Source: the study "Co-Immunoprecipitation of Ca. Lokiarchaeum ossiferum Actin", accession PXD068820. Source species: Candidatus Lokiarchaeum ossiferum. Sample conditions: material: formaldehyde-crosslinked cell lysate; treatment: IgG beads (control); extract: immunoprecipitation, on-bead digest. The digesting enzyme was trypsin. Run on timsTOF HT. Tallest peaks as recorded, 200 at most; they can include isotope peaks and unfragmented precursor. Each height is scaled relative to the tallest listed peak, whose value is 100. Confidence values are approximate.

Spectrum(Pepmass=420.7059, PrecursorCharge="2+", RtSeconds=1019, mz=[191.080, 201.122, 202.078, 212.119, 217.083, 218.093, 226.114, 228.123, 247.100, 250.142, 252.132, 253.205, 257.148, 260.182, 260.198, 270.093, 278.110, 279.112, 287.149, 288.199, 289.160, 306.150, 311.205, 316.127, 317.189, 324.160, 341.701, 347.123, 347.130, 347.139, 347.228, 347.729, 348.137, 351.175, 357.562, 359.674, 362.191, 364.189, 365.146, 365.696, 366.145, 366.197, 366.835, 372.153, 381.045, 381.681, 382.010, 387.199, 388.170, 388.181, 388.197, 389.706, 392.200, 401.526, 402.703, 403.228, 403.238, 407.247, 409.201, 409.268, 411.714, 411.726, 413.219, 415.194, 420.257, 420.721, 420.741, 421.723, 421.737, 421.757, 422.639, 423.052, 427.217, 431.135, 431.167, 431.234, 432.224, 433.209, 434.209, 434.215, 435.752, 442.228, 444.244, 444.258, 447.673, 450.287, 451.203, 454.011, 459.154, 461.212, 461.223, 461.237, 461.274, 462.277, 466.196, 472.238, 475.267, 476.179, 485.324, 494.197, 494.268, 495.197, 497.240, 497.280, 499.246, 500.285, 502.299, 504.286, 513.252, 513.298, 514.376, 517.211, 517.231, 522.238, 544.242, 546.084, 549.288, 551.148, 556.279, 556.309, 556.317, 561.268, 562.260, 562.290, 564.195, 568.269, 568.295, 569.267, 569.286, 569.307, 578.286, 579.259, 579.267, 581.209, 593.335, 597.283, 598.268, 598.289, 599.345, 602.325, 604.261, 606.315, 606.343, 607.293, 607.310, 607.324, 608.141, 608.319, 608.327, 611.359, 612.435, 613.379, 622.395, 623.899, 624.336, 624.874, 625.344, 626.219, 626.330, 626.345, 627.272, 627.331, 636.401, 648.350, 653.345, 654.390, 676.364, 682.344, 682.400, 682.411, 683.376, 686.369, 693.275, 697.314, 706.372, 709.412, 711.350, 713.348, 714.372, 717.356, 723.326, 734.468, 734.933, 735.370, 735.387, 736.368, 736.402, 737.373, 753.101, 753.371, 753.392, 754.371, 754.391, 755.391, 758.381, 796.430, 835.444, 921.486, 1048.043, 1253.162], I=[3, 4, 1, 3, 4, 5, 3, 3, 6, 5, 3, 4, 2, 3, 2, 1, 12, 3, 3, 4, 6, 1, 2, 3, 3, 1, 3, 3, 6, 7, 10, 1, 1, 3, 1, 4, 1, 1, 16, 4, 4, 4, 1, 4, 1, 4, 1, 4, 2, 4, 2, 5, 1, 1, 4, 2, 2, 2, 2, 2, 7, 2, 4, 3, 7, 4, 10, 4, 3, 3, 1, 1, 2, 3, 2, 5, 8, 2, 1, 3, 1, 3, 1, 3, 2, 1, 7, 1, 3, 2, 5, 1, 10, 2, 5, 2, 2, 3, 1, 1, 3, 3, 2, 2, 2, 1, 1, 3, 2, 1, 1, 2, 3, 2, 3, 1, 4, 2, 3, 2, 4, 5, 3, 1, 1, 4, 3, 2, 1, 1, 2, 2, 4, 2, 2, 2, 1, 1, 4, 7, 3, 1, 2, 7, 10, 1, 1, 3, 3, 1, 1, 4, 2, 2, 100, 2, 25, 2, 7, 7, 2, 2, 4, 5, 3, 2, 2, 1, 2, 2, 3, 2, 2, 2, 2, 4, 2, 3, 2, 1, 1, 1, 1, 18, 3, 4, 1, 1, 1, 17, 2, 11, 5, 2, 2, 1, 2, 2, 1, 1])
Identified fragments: 217.083 b2 | 260.198 y2 | 347.228 y3 | 365.146 YNS internal | 444.244 y4-17 | 461.274 y4 | 462.277 y4 iso1 | 466.196 a4 | 476.179 b4-18 | 494.197 b4 | 564.195 b5-17 | 581.209 b5 | 606.315 y5-18 | 607.310 y5-17 | 624.336 y5 | 625.344 y5 iso1 | 626.345 y5 iso2 | 735.370 y6-18 | 736.368 y6-18 iso1 | 737.373 y6-18 iso2 | 753.371 y6 | 754.371 y6 iso1
Best hit: SEYNSIK
Match confidence: very strong, 98%
PTMs: none
Elemental formula: C36H57N9O14
Theoretical neutral mass: 839.4025 Da
Explained intensity: 35%
Bonds covered: 5 of 6
Protein: Potassium-transporting ATPase ATP-binding subunit (NEF87_001576, A0ABY6HPD0)
Precursor neutral mass: 839.397 Da
Order not shown by the fragments: I6-K7